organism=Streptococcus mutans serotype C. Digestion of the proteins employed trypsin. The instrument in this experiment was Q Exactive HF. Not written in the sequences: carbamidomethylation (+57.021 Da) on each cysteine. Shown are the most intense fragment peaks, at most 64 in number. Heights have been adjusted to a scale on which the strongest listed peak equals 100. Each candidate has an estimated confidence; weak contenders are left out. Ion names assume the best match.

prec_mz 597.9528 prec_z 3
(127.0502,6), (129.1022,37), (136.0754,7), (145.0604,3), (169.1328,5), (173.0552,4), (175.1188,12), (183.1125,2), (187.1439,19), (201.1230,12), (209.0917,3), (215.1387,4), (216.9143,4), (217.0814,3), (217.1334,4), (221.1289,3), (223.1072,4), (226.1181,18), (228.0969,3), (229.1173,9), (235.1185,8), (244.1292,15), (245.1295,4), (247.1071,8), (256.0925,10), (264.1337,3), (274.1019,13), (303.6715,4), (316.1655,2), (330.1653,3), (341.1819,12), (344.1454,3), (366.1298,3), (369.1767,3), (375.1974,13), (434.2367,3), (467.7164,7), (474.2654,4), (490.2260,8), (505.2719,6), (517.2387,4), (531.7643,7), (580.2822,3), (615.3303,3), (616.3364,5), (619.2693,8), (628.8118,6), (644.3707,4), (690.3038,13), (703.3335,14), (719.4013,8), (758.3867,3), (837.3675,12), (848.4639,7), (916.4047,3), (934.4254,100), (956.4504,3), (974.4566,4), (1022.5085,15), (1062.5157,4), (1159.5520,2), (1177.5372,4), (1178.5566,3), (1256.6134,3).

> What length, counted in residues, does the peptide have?
16 amino acid residues.

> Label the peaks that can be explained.
175.1188	y1 +R
375.1974	y3 +AE
490.2260	y4 +D
619.2693	y5 +E
690.3038	y6 +A
837.3675	y7 +F
934.4254	y8 +P
467.7164	y8^2
1062.5157	y9 +K
531.7643	y9^2
1177.5372	y10 +D
703.3335	y12^2 +DL
173.0552	b2 +GD
274.1019	b3 +T
916.4047	y8-H2O
256.0925	b3-H2O
369.1767	b4-H2O
145.0604	a2
187.1439	internal-TI-CO
201.1230	internal-ID-CO
215.1387	internal-TI
217.0814	internal-DT
217.1334	internal-PF-CO
229.1173	internal-ID
244.1292	internal-DK
245.1295	internal-PF
316.1655	internal-PFA
330.1653	internal-DTI
341.1819	internal-DKP
344.1454	internal-DLD

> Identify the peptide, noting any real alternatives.
GDTIDLDKPFAEDAER
Probability correct: 0.99

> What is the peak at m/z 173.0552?
Identity of m/z 173.0552: b2 - the first 2 residues (GD), charge 1+.

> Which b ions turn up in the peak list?
b2 and b3.

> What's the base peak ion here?
m/z 934.4254 is labelled y8, which refers to the last 8 residues (PFAEDAER), charge 1+.